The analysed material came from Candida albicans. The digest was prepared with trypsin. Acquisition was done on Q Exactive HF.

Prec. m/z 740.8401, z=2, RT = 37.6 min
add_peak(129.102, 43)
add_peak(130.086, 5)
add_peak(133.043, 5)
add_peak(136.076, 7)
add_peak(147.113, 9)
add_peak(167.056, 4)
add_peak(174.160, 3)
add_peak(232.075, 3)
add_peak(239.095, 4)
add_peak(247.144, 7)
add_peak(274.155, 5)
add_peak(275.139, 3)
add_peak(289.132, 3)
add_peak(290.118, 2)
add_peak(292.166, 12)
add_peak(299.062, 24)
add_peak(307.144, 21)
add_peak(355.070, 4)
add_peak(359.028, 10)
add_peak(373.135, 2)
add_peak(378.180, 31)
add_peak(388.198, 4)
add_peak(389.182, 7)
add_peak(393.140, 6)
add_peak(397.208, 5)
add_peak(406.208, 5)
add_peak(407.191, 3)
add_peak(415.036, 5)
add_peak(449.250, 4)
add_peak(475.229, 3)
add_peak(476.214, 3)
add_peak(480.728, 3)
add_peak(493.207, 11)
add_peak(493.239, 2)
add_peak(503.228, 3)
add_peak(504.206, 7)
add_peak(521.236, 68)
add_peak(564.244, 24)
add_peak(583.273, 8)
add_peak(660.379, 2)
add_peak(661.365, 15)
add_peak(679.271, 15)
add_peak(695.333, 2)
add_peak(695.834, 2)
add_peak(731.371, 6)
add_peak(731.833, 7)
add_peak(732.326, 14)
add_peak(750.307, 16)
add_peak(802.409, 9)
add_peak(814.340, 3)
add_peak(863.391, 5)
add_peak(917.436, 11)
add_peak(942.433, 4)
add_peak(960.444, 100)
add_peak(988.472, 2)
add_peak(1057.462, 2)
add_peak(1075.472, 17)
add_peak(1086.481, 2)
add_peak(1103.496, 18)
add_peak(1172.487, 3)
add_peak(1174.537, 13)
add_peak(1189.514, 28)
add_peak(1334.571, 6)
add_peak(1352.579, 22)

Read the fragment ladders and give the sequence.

The neutral mass is 1479.666 Da for the 2+ precursor at m/z 740.8401.

y series, read from the C-terminus, starting from water plus a proton (19.018):
y1 147.113: +128.095 = K
y2 307.144: +160.031 = C(+57.02)
y3 378.180: +71.036 = A
y4 493.207: +115.027 = D
y5 564.244: +71.037 = A
y6 679.271: +115.027 = D
y7 750.307: +71.036 = A
y8 863.391: +113.084 = L/I
y9 960.444: +97.053 = P
y10 1075.472: +115.028 = D
y11 1189.514: +114.042 = N
y12 1352.579: +163.065 = Y
End of the y ladder to MH+: 128.09 = K

The b ions, taken from the N-terminus, build up from a proton (1.007):
b2 292.166: +291.159 = a mass that would fit K + Y
b3 406.208: +114.042 = N
b4 521.236: +115.028 = D
b6 731.371: +210.135 = a mass that would fit L/I + P
b7 802.409: +71.038 = A
b8 917.436: +115.027 = D
b9 988.472: +71.036 = A
b10 1103.496: +115.024 = D
b11 1174.537: +71.041 = A
b12 1334.571: +160.034 = C(+57.02)
Beyond the last b ion, up to the whole peptide (MH+, less water): 128.09 = K

Answer: the peptide is KYNDPLADADAC(+57.02)K, with calculated mass 1479.666 Da. These steps cannot tell L from I.

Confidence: firm
Marked peaks:
mz,ion
129.102,y1-H2O
130.086,y1-NH3
133.043,immonium C(cam)
136.076,immonium Y
147.113,y1
232.075,internal-AC(+57.02)
274.155,b2-H2O
275.139,b2-NH3
289.132,y2-H2O
290.118,y2-NH3
292.166,b2
307.144,y2
373.135,internal-ADAD
378.180,y3
388.198,b3-H2O
389.182,b3-NH3
393.140,internal-YND
397.208,internal-DPLA
406.208,b3
480.728,y9(2+)
493.207,y4
493.239,a4
503.228,b4-H2O
504.206,b4-NH3
521.236,b4
564.244,y5
583.273,internal-PLADAD
679.271,y6
731.371,b6
731.833,precursor-H2O(2+)
732.326,precursor-NH3(2+)
750.307,y7
802.409,b7
863.391,y8
917.436,b8
942.433,y9-H2O
960.444,y9
988.472,b9
1057.462,y10-H2O
1075.472,y10
1086.481,b10-NH3
1103.496,b10
1172.487,y11-NH3
1174.537,b11
1189.514,y11
1334.571,b12
1352.579,y12